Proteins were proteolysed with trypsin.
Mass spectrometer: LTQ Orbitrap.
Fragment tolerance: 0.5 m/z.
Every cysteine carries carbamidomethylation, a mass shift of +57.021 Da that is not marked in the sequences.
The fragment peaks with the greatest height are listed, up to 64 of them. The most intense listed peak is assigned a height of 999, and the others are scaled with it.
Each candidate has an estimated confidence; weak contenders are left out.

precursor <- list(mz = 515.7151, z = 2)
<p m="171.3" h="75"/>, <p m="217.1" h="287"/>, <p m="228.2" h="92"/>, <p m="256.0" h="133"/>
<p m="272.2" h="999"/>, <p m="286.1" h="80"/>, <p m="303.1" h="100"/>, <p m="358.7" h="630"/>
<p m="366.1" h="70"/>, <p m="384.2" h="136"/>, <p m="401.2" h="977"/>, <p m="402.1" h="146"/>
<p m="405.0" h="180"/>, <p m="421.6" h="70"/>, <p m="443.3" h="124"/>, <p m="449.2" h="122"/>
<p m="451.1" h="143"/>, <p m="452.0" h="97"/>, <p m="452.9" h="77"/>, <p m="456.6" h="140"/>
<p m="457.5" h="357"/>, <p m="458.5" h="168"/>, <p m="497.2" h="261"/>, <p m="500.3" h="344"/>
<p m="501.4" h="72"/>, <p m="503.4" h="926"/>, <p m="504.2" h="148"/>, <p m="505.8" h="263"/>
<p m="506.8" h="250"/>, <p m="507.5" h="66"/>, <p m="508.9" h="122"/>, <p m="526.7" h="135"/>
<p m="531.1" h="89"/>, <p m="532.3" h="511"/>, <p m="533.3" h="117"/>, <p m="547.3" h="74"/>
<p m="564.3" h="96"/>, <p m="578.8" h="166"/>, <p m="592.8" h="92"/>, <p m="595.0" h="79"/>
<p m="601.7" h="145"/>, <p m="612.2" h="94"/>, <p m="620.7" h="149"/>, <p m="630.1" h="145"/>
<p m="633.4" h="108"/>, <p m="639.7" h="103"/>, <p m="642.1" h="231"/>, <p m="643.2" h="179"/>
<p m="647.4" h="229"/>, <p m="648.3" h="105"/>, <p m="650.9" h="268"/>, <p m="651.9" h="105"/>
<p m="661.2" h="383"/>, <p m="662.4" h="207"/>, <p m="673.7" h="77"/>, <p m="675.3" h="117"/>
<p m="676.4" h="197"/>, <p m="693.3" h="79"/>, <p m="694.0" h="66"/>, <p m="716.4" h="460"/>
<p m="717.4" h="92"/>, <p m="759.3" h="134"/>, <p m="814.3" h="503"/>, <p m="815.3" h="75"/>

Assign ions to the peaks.
y2 272.2
y3 401.2
y4 500.3
y5 647.4
y6 814.3
b2 217.1
b3 384.2
b4 531.1
b6 759.3
y6-98 716.4
y6-98(2+) 358.7
b3-98 286.1
b3-18 366.1
b5-98 532.3
b5-18 612.2
b6-98 661.2
y3 isotope 402.1
y4 isotope 501.4
b5-98 isotope 533.3
y5 isotope 648.3
b6-98 isotope 662.4
y6-98 isotope 717.4
y6 isotope 815.3

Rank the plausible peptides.
TDS[Phospho]FVEPR
ID confidence: very strong

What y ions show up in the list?
y2, y3, y4, y5 and y6.